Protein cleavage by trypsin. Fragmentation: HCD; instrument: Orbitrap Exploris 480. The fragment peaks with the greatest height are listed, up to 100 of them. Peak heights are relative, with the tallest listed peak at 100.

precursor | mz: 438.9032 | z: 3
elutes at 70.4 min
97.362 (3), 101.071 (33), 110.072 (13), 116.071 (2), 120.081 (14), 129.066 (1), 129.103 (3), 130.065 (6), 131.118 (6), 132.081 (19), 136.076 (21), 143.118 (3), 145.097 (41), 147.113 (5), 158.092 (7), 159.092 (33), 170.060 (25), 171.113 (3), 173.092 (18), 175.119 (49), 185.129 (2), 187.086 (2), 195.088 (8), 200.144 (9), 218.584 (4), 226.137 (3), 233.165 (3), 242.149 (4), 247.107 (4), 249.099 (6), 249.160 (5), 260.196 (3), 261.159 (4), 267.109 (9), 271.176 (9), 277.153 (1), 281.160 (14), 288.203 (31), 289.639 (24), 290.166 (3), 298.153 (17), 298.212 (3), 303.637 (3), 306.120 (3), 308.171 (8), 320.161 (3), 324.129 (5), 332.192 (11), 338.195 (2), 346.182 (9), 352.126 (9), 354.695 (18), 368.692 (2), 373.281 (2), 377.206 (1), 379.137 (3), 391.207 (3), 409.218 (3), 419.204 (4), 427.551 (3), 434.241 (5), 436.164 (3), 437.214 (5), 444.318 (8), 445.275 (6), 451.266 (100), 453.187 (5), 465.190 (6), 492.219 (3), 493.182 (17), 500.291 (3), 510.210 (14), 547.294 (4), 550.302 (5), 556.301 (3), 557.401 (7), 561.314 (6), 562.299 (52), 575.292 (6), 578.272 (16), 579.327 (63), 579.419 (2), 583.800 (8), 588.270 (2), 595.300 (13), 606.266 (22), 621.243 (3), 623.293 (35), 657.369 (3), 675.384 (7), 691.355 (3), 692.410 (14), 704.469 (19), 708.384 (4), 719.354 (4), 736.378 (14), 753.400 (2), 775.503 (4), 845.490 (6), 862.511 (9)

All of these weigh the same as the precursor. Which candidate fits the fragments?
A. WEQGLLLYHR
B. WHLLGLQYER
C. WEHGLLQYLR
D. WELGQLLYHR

WEHGLLQYLR, option C. The b and y ions that match come to 2 for A, 1 for B, 14 for C and 2 for D.

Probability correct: 99%
Peaks accounted for:
- 451.266: y3
- 579.327: y4
- 562.299: y4-NH3
- 175.119: y1
- 623.293: b5
- 101.071: Q immonium
- 159.092: W immonium
- 288.203: y2
- 136.076: Y immonium
- 510.210: b4
- 736.378: b6
- 692.410: y5
- 595.300: a5
- 110.072: H immonium
- 267.109: int. EH
- 271.176: y2-NH3
- 862.511: y7
- 195.088: int. HG
- 308.171: int. HGL
- 158.092: y1-NH3
- 675.384: y5-NH3
- 561.314: y4-H2O
- 845.490: y7-NH3
- 249.099: int. EH-H2O
- 453.187: b3
- 437.214: int. EHGL
- 249.160: int. YL-CO
- 434.241: y3-NH3
- 324.129: int. EHG
- 708.384: a6
- 242.149: int. LQ
- 500.291: y8++
- 306.120: int. EHG-H2O
- 171.113: int. GL
- 143.118: int. GL-CO
- 290.166: y4++
- 226.137: y3++
- 556.301: y9-NH3++
- 368.692: b6++
- 338.195: y5-NH3++
- 277.153: int. YL